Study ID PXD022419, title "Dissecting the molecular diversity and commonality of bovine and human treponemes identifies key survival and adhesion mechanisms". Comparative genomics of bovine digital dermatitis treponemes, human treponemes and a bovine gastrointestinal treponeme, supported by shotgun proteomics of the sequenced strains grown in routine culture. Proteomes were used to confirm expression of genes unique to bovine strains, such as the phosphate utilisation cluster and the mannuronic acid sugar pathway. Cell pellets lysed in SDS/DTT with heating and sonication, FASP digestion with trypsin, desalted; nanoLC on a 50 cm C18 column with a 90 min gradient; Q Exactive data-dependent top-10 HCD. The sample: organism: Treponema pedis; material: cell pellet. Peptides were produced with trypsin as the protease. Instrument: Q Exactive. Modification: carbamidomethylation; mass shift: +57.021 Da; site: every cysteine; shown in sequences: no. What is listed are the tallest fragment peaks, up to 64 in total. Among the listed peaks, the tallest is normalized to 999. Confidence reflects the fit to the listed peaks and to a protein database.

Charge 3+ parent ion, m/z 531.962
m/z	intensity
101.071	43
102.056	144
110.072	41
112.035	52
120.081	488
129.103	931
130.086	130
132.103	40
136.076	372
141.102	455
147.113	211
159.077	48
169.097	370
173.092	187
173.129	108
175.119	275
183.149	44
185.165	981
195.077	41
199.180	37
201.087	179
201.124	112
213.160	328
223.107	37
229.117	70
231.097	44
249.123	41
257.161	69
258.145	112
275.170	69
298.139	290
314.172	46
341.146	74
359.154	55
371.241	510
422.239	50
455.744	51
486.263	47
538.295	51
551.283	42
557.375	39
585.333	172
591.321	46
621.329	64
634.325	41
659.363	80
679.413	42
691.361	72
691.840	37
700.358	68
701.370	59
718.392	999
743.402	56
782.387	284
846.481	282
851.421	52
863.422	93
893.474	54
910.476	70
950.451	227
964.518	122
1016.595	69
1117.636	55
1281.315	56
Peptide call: VIAETGIKPM(+15.99)YVTR
Confidence: very likely
Alternative assignments: nothing close
PTMs: oxidation on M10 | Molecular formula: C71H120N18O21S | Theoretical neutral mass: 1592.8596 Da | Share of listed intensity explained: 41% | Backbone bonds with an ion: 6 of 13 | Protein: ABC transporter permease (TPE_1912, S6A4E9) | Stretches of unproven order: V1-I2, A3-E4, T5-I7, P9-M10, Y11-T13
Peak labels:
101.071	43	none
102.056	144	E immonium
110.072	41	none
112.035	52	none
120.081	488	none
129.103	931	none
130.086	130	none
132.103	40	none
136.076	372	Y immonium
141.102	455	none
147.113	211	none
159.077	48	none
169.097	370	none
173.092	187	none
173.129	108	none
175.119	275	y1
183.149	44	none
185.165	981	a2
195.077	41	none
199.180	37	none
201.087	179	none
201.124	112	none
213.160	328	b2
223.107	37	none
229.117	70	none
231.097	44	none
249.123	41	none
257.161	69	none
258.145	112	none
275.170	69	none
298.139	290	none
314.172	46	int(IAE)
341.146	74	none
359.154	55	int(AETG)
371.241	510	none
422.239	50	none
455.744	51	y7^2
486.263	47	none
538.295	51	y4
551.283	42	none
557.375	39	none
585.333	172	none
591.321	46	y10^2
621.329	64	none
634.325	41	none
659.363	80	y12-64^2
679.413	42	none
691.361	72	y12^2
691.840	37	none
700.358	68	none
701.370	59	b13-18^2
718.392	999	y6-64
743.402	56	none
782.387	284	y6
846.481	282	y7-64
851.421	52	none
863.422	93	none
893.474	54	none
910.476	70	y7
950.451	227	none
964.518	122	none
1016.595	69	y9-64
1117.636	55	y10-64
1281.315	56	none
Apparently also in the isolation window: ISYDVDPVR (2+, m/z 532.28): b2 = 201.12, y3 = 371.24, y5 = 585.33, y6 = 700.36, y7 = 863.42